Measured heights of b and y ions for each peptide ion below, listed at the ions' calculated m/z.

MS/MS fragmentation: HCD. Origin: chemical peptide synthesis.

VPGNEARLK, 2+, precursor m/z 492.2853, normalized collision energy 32
147.113,5 (y1)
197.128,3 (b2)
365.714,1 (y6²⁺)
394.225,3 (y7²⁺)
442.751,100 (y8²⁺)
487.335,5 (y4)
616.378,3 (y5)
730.421,5 (y6)
787.442,21 (y7)
884.495,9 (y8)

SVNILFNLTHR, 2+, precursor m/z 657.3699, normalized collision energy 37
175.119,25 (y1)
187.108,40 (b2)
301.151,79 (b3)
312.178,12 (y2)
394.214,2 (y6²⁺)
413.226,13 (y3)
414.235,16 (b4)
450.756,5 (y7²⁺)
526.310,10 (y4)
527.319,2 (b5)
564.320,1 (y9²⁺)
640.353,29 (y5)
787.421,90 (y6)
788.430,17 (b7)
900.505,100 (y7)
901.514,21 (b8)
1013.589,22 (y8)
1127.632,30 (y9)

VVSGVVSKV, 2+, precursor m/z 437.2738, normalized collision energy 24
118.086,2 (y1)
199.144,35 (b2)
246.181,2 (y2)
286.176,3 (b3)
333.213,6 (y3)
338.205,1 (y7²⁺)
343.198,5 (b4)
387.740,2 (y8²⁺)
432.282,7 (y4)
442.266,3 (b5)
531.350,2 (y5)
588.372,7 (y6)
675.404,100 (y7)
756.461,2 (b8)
774.472,8 (y8)

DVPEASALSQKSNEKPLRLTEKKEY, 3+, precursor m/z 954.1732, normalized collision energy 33
182.081,18 (y1)
215.103,53 (b2)
311.124,12 (y2)
312.155,12 (b3)
439.219,100 (y3)
441.198,18 (b4)
512.235,18 (b5)
567.314,47 (y4)
638.867,29 (y10²⁺)
670.304,6 (b7)
696.356,12 (y5)
702.914,41 (y11²⁺)
767.435,12 (y12²⁺)
867.973,35 (y14²⁺)
910.488,12 (y7)
932.020,47 (y15²⁺)
996.050,24 (y16²⁺)
1039.566,100 (y17²⁺)
1096.108,76 (y18²⁺)
1131.626,59 (y19²⁺)
1175.142,100 (y20²⁺)
1210.661,88 (y21²⁺)
1211.651,65 (b22²⁺)
1275.182,41 (y22²⁺)
1275.698,71 (b23²⁺)
1276.726,59 (y10)
1323.708,100 (y23²⁺)
1404.821,6 (y11)

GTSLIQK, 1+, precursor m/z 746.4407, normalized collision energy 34
147.113,18 (y1)
159.076,10 (b2)
246.108,25 (b3)
275.171,90 (y2)
359.193,100 (b4)
388.255,61 (y3)
472.277,35 (b5)
501.340,8 (y4)
588.372,18 (y5)

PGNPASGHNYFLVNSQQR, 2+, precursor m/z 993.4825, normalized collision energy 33
155.081,25 (b2)
175.119,30 (y1)
269.124,100 (b3)
303.178,8 (y2)
366.177,22 (b4)
431.236,10 (y3)
437.214,10 (b5)
518.268,28 (y4)
524.246,20 (b6)
632.311,80 (y5)
703.352,22 (y11²⁺)
718.327,42 (b8)
731.379,52 (y6)
832.370,28 (b9)
844.464,55 (y7)
859.424,98 (y15²⁺)
916.445,18 (y16²⁺)
944.956,8 (y17²⁺)
991.532,58 (y8)
995.433,22 (b10)
1142.501,10 (b11)
1154.595,52 (y9)
1255.585,7 (b12)
1268.638,67 (y10)
1405.697,28 (y11)
1462.719,25 (y12)
1549.751,22 (y13)

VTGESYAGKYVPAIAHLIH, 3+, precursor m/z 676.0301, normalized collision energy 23
156.077,19 (y1)
201.123,24 (b2)
258.145,1 (b3)
260.156,2 (y4²⁺)
269.161,4 (y2)
295.674,2 (y5²⁺)
352.216,4 (y6²⁺)
382.245,3 (y3)
387.187,7 (b4)
436.261,100 (y8²⁺)
447.222,2 (b9²⁺)
474.219,2 (b5)
485.795,4 (y9²⁺)
519.304,10 (y4)
528.753,21 (b10²⁺)
578.288,14 (b11²⁺)
590.341,13 (y5)
626.814,3 (b12²⁺)
637.283,3 (b6)
659.885,8 (y12²⁺)
662.333,5 (b13²⁺)
695.404,9 (y13²⁺)
703.425,8 (y6)
708.320,3 (b7)
718.875,2 (b14²⁺)
774.462,5 (y7)
776.935,8 (y14²⁺)
820.451,14 (y15²⁺)
822.923,2 (b16²⁺)
871.515,58 (y8)
879.465,4 (b17²⁺)
884.973,2 (y16²⁺)
893.436,5 (b9)
913.483,36 (y17²⁺)
936.007,8 (b18²⁺)
964.007,12 (y18²⁺)
970.583,2 (y9)
1056.500,17 (b10)
1133.647,1 (y10)
1155.568,19 (b11)
1323.658,1 (b13)

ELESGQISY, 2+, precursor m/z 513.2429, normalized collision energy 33
182.081,100 (y1)
243.134,10 (b2)
269.113,64 (y2)
372.177,6 (b3)
382.197,3 (y3)
459.209,4 (b4)
644.289,16 (b6)
757.373,7 (b7)

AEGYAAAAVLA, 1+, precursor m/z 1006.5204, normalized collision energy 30
201.087,11 (b2)
203.139,4 (y2)
258.108,23 (b3)
421.172,24 (b4)
492.209,37 (b5)
563.246,67 (b6)
634.283,100 (b7)
705.320,82 (b8)
804.389,27 (b9)
917.473,6 (b10)

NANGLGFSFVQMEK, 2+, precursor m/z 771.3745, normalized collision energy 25
147.113,5 (y1)
186.087,23 (b2)
276.155,5 (y2)
300.130,7 (b3)
357.152,20 (b4)
407.196,11 (y3)
470.236,13 (b5)
527.257,2 (b6)
535.254,16 (y4)
621.813,1 (y11²⁺)
634.323,9 (y5)
674.326,2 (b7)
678.834,7 (y12²⁺)
714.353,2 (y13²⁺)
781.391,11 (y6)
868.423,34 (y7)
1007.495,2 (b10)
1015.492,22 (y8)
1072.513,100 (y9)
1135.553,1 (b11)
1185.597,14 (y10)
1242.619,30 (y11)
1356.662,15 (y12)
1395.636,1 (b13)